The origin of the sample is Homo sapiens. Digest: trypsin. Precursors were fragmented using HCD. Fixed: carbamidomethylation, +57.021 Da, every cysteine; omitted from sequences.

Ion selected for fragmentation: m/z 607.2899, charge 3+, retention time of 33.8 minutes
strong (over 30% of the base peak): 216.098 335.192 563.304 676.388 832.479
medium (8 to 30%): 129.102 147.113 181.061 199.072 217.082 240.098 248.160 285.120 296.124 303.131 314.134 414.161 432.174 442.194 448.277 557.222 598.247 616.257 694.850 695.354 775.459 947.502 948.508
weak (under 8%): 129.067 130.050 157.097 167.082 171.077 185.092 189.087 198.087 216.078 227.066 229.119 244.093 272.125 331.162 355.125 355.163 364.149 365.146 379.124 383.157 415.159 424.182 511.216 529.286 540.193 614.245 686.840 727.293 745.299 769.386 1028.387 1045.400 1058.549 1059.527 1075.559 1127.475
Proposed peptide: SQSEPSEQDGVLDLSTK
Estimated confidence: 99%
Lower-ranked matches: none close
Chemical formula: C74H122N20O33
Error: -0.2 ppm
Bonds covered: 14 of 16
Protein: Ligand-dependent corepressor (LCOR, Q96JN0)
Position in protein: 72-88
Species: Homo sapiens
Precursor neutral mass: 1818.848 Da
Peak identities: 147.11: y1 +K | 248.16: y2 +T | 335.19: y3 +S | 448.28: y4 +L | 563.30: y5 +D | 676.39: y6 +L | 775.46: y7 +V | 832.48: y8 +G | 947.50: y9 +D | 1075.56: y10 +Q | 694.85: y13^2 +PSE | 216.10: b2 +SQ | 303.13: b3 +S | 432.17: b4 +E | 616.26: b6 +PS | 745.30: b7 +E | 1045.40: b10 +QDG | 129.10: y1-18 | 1058.55: y10-17 | 529.29: y10-18^2 | 198.09: b2-18 | 199.07: b2-17 | 285.12: b3-18 | 414.16: b4-18 | 511.22: b5-18 | 598.25: b6-18 | 727.29: b7-18 | 1028.39: b10-17 | 157.10: internal GV | 167.08: internal PS-18 | 171.08: internal ST-18 | 185.09: internal PS | 189.09: internal ST | 217.08: internal SE | 229.12: internal LD | 244.09: internal QD | 272.13: internal DGV | 296.12: internal SEP-18 | 314.13: internal SEP | 442.19: internal QSEP | 557.22: internal PSEQD | 614.25: internal PSEQDG | 695.35: y13^2 M+1 | 948.51: y9 M+1